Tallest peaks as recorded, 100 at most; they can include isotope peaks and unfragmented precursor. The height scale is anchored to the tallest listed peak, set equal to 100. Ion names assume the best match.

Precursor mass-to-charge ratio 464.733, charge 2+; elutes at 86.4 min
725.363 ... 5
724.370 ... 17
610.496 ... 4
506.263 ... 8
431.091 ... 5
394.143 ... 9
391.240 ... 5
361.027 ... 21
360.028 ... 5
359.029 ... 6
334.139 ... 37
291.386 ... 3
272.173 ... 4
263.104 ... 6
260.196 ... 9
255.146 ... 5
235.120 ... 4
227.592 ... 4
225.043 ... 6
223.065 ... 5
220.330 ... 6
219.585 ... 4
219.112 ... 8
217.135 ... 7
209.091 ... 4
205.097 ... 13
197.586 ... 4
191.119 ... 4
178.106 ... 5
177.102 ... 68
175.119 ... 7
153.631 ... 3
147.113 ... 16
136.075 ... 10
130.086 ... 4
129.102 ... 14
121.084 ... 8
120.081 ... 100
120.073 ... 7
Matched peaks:
120.081 immonium F
121.084 immonium F M+1
129.102 y1-H2O
130.086 y1-NH3
147.113 y1
177.102 a2
178.106 a2 M+1
191.119 internal-FA-CO
205.097 b2
219.112 internal-FA
260.196 y2
263.104 internal-FD
334.139 internal-AFD
391.240 y3
394.143 internal-FDM
506.263 y4
724.370 y6
Sequence: GFAFDMIK
Match confidence: firm, 98%
Alternatives: n/a
Formula: C44H65N9O11S
Cleavages seen: 5 of 7
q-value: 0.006
Precursor neutral mass: 927.451 Da

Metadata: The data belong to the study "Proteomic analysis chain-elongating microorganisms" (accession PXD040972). A chain-elongating enrichment culture dominated by Clostridium kluyveri was grown in batch bioreactors with ethanol as the only substrate (or with added acetate or butyrate) to test whether the catabolic stoichiometry shifts, for example to direct ethanol-to-hexanoate conversion. Whole-cell shotgun proteomics compared biomass from the inoculum with samples taken at the start of later metabolic phases of the ethanol-only batch, each injected in technical replicate. Recorded for this sample: organism: Clostridium kluyveri-dominated enrichment culture; material: cell pellet; medium: mineral medium. Protein cleavage by trypsin. Peptides were fragmented with HCD and the spectra were recorded on Q Exactive.